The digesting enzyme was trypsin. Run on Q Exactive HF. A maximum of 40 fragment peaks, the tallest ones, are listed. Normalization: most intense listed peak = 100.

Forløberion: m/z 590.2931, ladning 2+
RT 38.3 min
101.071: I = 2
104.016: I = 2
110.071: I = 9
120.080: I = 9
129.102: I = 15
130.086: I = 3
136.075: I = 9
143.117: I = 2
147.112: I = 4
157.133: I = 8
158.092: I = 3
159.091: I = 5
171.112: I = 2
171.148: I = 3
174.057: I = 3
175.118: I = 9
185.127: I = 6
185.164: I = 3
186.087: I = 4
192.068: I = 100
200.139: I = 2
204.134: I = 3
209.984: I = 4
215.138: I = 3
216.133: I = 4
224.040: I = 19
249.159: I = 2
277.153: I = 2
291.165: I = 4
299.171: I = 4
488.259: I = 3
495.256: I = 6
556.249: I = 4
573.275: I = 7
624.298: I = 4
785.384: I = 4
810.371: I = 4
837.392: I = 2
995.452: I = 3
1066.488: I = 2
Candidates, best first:
* LANAWEGFSKG - 99%
Molecular formula: C54H78N14O16 | Backbone bonds with an ion: 8 of 10 | Order not shown by the fragments: G7-F8, K10-G11
Fragment matches:
120.080 immonium F
157.133 a(2)
159.091 immonium W
185.127 b(2)
204.134 y(2)
291.165 y(3)
299.171 b(3)
495.256 y(5)
624.298 y(6)
810.371 y(7)
995.452 y(9)
1066.488 y(10)